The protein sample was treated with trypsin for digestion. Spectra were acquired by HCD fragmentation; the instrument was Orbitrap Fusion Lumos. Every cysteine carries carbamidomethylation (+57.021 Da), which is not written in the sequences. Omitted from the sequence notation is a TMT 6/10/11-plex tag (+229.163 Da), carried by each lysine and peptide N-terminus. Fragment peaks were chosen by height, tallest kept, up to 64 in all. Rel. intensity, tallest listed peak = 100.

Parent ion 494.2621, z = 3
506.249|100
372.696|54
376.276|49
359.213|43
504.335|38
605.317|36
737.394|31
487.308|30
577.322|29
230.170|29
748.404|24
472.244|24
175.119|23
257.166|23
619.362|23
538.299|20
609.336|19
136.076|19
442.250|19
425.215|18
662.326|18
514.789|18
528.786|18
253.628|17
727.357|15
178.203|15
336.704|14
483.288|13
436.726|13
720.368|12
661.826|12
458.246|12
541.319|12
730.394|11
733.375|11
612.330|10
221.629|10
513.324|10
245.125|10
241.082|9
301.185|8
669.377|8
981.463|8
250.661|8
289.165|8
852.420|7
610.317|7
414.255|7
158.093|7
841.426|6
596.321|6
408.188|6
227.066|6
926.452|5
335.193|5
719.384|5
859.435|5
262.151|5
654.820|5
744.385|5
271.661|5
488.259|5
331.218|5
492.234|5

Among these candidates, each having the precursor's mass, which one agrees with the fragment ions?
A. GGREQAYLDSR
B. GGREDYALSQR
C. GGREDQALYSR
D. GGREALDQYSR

Option C, GGREDQALYSR. Ion types: b and y; matched: 6 for A, 7 for B, 15 for C and 8 for D.

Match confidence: 0.99
Assigned peaks:
- 175.119: y1
- 262.151: y2
- 425.215: y3
- 538.299: y4
- 609.336: y5
- 737.394: y6
- 852.420: y7
- 981.463: y8
- 250.661: b3++
- 744.385: b5
- 372.696: b5++
- 436.726: b6++
- 472.244: b7++
- 528.786: b8++
- 610.317: b9++
- 158.093: y1-NH3
- 245.125: y2-NH3
- 408.188: y3-NH3
- 719.384: y6-H2O
- 720.368: y6-NH3
- 483.288: b3-NH3
- 612.330: b4-NH3
- 727.357: b5-NH3
- 926.452: b7-NH3
- 488.259: precursor-H2O+++
- 136.076: immonium Y
- 230.170: tag ion
Looks chimeric with: EM[Oxidation]VQEDQK, 3+, precursor 494.26. Ions: y1 376.276, y2 504.335, b2 506.249, b3 605.317, y3 619.362, b4 733.375, y4 748.404